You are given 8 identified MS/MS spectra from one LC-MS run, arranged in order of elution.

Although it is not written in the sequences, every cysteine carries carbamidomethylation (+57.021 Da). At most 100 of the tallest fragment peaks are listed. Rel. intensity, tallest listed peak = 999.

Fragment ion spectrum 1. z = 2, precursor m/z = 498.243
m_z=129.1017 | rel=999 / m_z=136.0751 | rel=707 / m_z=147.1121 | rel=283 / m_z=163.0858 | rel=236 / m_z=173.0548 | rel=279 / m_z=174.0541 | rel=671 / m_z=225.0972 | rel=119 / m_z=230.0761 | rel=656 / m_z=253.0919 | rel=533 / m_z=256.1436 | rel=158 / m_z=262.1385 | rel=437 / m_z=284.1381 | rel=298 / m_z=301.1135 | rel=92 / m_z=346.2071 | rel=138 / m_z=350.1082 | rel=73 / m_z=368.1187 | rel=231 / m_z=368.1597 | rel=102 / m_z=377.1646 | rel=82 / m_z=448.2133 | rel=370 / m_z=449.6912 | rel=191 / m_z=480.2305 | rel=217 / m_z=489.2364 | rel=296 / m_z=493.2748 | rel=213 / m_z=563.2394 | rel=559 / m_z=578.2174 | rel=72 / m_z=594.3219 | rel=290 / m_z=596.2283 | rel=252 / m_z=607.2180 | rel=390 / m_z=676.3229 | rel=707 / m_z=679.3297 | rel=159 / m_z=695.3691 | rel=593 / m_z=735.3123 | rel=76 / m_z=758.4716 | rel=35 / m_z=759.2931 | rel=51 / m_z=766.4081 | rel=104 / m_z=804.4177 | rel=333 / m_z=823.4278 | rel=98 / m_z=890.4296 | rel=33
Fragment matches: 147.1121 y1+, 346.2071 y4+, 493.2748 y5+, 594.3219 y6+, 695.3691 y7+, 766.4081 y8+, 823.4278 y9+, 173.0548 b2+, 230.0761 b3+, 301.1135 b4+, 129.1017 y1-H2O+, 489.2364 parent-H2O++
Candidate: DGGATTFGAAK
Est. probability: 0.99
Modifications: none | Bonds covered: 7 of 10

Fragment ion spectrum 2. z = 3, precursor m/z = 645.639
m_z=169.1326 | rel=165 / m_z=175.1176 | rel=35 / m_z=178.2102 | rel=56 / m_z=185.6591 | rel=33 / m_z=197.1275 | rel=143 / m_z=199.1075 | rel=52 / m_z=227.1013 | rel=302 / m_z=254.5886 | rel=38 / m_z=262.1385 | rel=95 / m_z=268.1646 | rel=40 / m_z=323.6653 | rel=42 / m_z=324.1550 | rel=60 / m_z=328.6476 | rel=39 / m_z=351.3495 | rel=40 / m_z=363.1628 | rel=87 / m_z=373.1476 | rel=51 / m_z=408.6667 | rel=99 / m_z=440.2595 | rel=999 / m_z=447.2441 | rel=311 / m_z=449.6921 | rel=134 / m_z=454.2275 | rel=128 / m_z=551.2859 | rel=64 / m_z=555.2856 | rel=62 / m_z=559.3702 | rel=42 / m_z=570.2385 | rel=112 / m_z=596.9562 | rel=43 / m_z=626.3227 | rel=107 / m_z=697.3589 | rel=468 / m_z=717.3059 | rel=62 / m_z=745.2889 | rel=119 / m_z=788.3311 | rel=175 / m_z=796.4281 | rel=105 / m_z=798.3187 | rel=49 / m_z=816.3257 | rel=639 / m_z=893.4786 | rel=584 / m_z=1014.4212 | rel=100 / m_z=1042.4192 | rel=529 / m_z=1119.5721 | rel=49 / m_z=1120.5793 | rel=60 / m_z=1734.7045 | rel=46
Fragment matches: 175.1176 y1+, 440.2595 y4+, 555.2856 y5+, 626.3227 y6+, 697.3589 y7+, 796.4281 y8+, 893.4786 y9+, 447.2441 y9++, 1119.5721 y11+, 745.2889 b6+, 373.1476 b6++, 816.3257 b7+, 408.6667 b7++, 1042.4192 b9+, 570.2385 b10++, 551.2859 y11-H2O++, 798.3187 b7-H2O+, 788.3311 b15-NH3++, 1014.4212 a9+, 169.1326 internal-PV-CO, 197.1275 internal-PV, 199.1075 internal-PE-CO, 227.1013 internal-PE, 268.1646 internal-PVA, 324.1550 internal-PEP, 454.2275 internal-PVAAD, 1120.5793 y11+ isotope
Candidate: RPDESCAPEPVAADPAPR
Est. probability: 0.99
Modifications: only the fixed ones | Bonds covered: 9 of 17

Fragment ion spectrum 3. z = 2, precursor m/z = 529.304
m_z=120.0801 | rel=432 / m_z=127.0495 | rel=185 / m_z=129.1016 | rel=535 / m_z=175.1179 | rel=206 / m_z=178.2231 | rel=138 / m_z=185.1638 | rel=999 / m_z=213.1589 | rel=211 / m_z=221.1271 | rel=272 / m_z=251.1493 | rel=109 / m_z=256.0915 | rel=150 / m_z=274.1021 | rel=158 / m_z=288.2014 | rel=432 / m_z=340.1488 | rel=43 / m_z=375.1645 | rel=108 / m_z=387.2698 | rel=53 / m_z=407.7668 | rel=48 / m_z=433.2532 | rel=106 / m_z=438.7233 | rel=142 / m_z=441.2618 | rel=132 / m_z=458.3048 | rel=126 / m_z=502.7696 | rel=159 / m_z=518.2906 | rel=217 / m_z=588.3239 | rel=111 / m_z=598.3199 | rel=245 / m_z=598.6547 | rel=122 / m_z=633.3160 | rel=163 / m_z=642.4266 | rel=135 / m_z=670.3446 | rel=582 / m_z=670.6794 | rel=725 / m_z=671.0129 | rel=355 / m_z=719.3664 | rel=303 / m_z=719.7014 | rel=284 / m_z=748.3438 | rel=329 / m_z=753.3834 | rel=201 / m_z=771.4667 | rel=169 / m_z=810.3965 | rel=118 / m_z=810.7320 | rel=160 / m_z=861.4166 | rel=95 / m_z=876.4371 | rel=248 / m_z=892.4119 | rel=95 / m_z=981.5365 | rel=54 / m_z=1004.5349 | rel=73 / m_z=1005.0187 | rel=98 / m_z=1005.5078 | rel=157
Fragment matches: 175.1179 y1+, 387.2698 y3+, 458.3048 y4+, 642.4266 y6+, 771.4667 y7+, 441.2618 y8-H2O++
Candidate: TGQELAALVR
Est. probability: 0.90
Modifications: none | Bonds covered: 5 of 9

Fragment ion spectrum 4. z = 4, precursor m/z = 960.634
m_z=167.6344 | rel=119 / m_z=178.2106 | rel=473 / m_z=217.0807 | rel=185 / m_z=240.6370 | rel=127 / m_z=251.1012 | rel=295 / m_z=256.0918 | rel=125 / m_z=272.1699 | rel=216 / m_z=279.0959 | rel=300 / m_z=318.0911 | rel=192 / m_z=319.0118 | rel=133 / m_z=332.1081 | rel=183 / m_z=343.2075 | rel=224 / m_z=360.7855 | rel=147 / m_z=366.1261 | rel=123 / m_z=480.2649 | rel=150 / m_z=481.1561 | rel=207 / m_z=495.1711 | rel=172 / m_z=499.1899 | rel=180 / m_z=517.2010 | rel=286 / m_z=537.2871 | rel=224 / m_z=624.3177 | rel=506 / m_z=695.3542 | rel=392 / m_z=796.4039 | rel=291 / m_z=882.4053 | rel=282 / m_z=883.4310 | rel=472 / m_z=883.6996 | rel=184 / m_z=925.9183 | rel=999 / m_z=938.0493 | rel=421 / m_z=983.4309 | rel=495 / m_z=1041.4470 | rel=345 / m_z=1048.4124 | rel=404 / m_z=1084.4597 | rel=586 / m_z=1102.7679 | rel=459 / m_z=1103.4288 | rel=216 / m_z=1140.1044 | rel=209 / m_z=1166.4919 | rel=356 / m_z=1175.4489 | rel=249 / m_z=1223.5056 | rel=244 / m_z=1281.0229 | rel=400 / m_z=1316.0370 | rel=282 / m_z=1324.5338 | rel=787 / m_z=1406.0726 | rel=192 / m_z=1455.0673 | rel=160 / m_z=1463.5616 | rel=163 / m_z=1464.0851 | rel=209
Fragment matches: 272.1699 y2+, 343.2075 y3+, 480.2649 y4+, 240.6370 y4++, 537.2871 y5+, 624.3177 y6+, 695.3542 y7+, 796.4039 y8+, 883.4310 y9+, 882.4053 y16++, 925.9183 y17++, 983.4309 y18++, 1084.4597 y20++, 1223.5056 y22++, 1281.0229 y23++, 1324.5338 y24++, 1406.0726 y25++, 1455.0673 y26-NH3++, 517.2010 b6-H2O+, 217.0807 internal-SE, 251.1012 internal-YS, 279.0959 internal-YD, 318.0911 internal-SDD, 332.1081 internal-DTD, 366.1261 internal-DYS, 481.1561 internal-DYSD, 495.1711 internal-SEYD
Candidate: GGFGSEYDTDYSDDYSDDSPRDEYGYSTASGHAPR
Est. probability: 0.99
Modifications: none | Bonds covered: 16 of 34

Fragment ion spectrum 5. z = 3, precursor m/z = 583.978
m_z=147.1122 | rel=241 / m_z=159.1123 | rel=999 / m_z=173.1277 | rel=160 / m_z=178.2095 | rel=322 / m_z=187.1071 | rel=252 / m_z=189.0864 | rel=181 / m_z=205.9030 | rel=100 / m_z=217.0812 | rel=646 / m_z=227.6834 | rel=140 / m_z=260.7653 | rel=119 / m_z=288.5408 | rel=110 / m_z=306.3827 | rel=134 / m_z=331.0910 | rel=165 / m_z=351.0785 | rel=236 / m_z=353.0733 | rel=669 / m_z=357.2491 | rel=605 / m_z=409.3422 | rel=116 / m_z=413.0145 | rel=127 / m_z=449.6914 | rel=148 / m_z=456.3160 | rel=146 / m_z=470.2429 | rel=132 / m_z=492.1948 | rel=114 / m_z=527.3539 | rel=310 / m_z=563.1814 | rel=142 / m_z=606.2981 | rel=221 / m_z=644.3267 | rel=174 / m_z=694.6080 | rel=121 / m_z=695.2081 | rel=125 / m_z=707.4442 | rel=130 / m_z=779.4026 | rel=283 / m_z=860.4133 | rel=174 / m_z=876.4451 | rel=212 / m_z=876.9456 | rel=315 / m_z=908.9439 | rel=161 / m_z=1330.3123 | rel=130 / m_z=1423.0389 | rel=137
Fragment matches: 147.1122 y1+, 357.2491 y3+, 456.3160 y4+, 527.3539 y5+
Candidate: ALVHEWEGSDVAVPLK
Est. probability: 0.90
Modifications: none | Bonds covered: 4 of 15

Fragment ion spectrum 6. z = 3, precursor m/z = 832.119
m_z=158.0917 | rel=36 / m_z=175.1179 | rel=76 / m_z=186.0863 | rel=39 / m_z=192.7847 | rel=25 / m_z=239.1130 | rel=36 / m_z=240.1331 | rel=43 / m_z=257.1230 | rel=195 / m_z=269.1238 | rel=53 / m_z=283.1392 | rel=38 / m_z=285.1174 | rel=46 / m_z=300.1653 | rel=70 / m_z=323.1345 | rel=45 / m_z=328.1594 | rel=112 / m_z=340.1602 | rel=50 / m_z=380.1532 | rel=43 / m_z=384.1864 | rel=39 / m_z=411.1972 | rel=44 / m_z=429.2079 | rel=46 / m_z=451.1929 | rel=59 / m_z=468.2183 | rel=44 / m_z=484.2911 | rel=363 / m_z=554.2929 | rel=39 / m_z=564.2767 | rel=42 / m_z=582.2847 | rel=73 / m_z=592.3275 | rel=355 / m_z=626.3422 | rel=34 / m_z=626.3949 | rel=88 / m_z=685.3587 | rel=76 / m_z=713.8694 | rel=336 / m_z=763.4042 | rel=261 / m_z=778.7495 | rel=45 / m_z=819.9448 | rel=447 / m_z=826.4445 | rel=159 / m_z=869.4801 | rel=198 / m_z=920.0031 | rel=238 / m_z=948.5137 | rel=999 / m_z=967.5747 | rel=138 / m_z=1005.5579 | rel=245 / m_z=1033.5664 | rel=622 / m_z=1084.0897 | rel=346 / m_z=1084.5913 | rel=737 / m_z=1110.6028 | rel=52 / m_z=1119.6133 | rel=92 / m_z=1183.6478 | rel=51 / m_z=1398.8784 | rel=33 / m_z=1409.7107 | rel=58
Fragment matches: 175.1179 y1+, 626.3949 y6+, 967.5747 y10+, 484.2911 y10++, 1183.6478 y12+, 592.3275 y12++, 685.3587 y14++, 713.8694 y15++, 763.4042 y16++, 819.9448 y17++, 869.4801 y18++, 920.0031 y19++, 948.5137 y20++, 1033.5664 y22++, 1084.0897 y23++, 1119.6133 y24++, 257.1230 b3+, 328.1594 b4+, 429.2079 b5+, 158.0917 y1-NH3+, 1409.7107 y15-NH3+, 1110.6028 y24-H2O++, 239.1130 b3-H2O+, 411.1972 b5-H2O+, 468.2183 b6-H2O+, 582.2847 b7-NH3+, 300.1653 a4+, 826.4445 parent-NH3+++, 186.0863 internal-AN, 1084.5913 y23++ isotope
Candidate: AANATGLGTVLVGADTDGAGRPAIAVR
Est. probability: 0.99
Modifications: none | Bonds covered: 14 of 26

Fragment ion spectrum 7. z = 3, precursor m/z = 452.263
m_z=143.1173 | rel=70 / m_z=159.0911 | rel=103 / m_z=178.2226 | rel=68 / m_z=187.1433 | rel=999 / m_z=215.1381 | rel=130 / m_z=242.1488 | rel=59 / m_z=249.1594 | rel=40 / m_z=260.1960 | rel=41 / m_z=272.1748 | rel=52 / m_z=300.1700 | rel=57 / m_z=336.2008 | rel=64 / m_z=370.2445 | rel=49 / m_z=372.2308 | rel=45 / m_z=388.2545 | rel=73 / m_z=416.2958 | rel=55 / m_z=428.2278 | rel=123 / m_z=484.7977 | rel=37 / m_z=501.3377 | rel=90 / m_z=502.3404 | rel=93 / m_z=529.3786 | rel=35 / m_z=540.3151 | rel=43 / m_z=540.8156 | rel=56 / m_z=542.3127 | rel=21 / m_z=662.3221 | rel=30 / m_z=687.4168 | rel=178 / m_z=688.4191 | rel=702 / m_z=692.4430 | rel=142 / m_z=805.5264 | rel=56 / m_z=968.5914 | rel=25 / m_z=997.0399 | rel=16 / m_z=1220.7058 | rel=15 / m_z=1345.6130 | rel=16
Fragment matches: 416.2958 y3+, 529.3786 y4+, 692.4430 y5+, 805.5264 y6+, 968.5914 y7+, 484.7977 y7++, 540.3151 y8-H2O++, 540.8156 y8-H2O++ isotope
Candidate: SGIEYIYLLKR
Est. probability: 0.90
Modifications: none | Bonds covered: 5 of 10

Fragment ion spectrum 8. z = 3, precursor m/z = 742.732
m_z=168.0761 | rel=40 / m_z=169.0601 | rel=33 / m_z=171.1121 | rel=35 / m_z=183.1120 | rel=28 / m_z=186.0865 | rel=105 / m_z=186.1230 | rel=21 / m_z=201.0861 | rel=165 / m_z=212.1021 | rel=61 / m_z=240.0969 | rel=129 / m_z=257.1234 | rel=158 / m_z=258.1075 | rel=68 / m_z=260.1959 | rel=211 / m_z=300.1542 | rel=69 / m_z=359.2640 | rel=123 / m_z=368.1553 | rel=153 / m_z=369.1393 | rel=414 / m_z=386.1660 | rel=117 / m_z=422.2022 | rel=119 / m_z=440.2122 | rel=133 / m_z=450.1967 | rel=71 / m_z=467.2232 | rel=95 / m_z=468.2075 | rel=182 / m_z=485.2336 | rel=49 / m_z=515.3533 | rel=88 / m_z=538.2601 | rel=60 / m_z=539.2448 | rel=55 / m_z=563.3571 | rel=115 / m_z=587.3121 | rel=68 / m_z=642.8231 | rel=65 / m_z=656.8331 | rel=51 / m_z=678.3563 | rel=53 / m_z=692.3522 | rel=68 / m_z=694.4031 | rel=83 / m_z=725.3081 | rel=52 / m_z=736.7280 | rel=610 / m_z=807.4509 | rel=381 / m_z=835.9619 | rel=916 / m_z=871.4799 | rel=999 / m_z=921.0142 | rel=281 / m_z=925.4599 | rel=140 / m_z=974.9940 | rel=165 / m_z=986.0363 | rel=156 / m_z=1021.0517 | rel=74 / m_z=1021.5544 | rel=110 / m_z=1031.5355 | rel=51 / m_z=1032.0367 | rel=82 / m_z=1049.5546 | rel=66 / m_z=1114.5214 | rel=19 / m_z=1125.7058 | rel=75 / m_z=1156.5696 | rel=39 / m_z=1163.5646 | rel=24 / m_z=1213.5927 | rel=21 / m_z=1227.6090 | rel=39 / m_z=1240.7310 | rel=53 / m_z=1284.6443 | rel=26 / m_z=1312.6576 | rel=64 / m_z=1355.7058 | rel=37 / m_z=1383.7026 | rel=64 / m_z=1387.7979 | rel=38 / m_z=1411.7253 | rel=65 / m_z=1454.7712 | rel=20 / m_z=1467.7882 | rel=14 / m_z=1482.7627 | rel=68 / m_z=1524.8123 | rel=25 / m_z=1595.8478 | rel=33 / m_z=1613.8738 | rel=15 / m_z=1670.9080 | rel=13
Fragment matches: 260.1959 y2+, 359.2640 y3+, 515.3533 y5+, 1125.7058 y11+, 563.3571 y11++, 1240.7310 y12+, 1387.7979 y13+, 694.4031 y13++, 807.4509 y15++, 1670.9080 y16+, 835.9619 y16++, 871.4799 y17++, 921.0142 y18++, 1021.0517 y20++, 1049.5546 y21++, 186.0865 b2+, 257.1234 b3+, 386.1660 b4+, 485.2336 b5+, 168.0761 b2-H2O+, 169.0601 b2-NH3+, 240.0969 b3-NH3+, 368.1553 b4-H2O+, 369.1393 b4-NH3+, 467.2232 b5-H2O+, 468.2075 b5-NH3+, 538.2601 b6-H2O+, 539.2448 b6-NH3+, 925.4599 b19-H2O++, 974.9940 b20-H2O++, 1031.5355 b21-H2O++, 1032.0367 b21-NH3++, 736.7280 parent-H2O+++, 171.1121 internal-VA, 201.0861 internal-AE, 258.1075 internal-GAE, 300.1542 internal-AEV, 1021.5544 y20++ isotope
Candidate: QGAEVAGPEFDANGRVIGVVLK
Est. probability: 0.99
Modifications: none | Bonds covered: 13 of 21

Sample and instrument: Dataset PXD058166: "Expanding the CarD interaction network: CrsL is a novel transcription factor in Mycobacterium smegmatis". Organism(s): Mycolicibacterium smegmatis. Conditions of this sample: material: cells; genotype: ApeB-FLAG; treatment: anhydrotetracycline induction; dose: 10 ng/mL anhydrotetracycline; time: stationary phase (24 h); medium: Middlebrook 7H9 with 0.2% glycerol and 0.05% Tween 80; extract: anti-FLAG immunoprecipitation eluate. Digestion was done with trypsin. Recorded with HCD fragmentation (instrument: Orbitrap Fusion Lumos).